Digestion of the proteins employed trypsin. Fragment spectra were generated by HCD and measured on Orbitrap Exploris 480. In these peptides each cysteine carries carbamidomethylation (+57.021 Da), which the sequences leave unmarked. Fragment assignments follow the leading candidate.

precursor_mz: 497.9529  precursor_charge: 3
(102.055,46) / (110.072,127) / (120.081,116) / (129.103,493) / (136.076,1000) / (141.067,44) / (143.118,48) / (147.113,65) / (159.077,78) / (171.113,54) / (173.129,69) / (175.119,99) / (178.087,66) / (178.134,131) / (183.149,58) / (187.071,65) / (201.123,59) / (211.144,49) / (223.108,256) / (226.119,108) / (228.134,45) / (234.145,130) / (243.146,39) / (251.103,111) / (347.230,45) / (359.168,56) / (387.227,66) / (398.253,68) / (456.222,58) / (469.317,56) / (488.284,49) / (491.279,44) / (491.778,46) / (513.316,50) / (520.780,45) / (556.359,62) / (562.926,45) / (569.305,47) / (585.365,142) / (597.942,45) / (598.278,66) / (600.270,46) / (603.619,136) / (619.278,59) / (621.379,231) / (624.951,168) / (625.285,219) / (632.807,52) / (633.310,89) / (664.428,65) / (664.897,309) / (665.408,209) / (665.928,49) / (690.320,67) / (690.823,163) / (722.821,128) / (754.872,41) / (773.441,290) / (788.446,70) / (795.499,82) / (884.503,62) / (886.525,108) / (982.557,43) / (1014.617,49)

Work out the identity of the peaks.
y1: 147.113
y2: 234.145
y3: 347.230
y7: 773.441
y7++: 387.227
y8: 886.525
y9: 1014.617
y12++: 621.379
y13++: 664.897
b2: 251.103
y1-H2O: 129.103
a2: 223.108
int. GGI: 228.134
Y immonium: 136.076

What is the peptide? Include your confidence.
YSGGIKLPTDIISK - 99%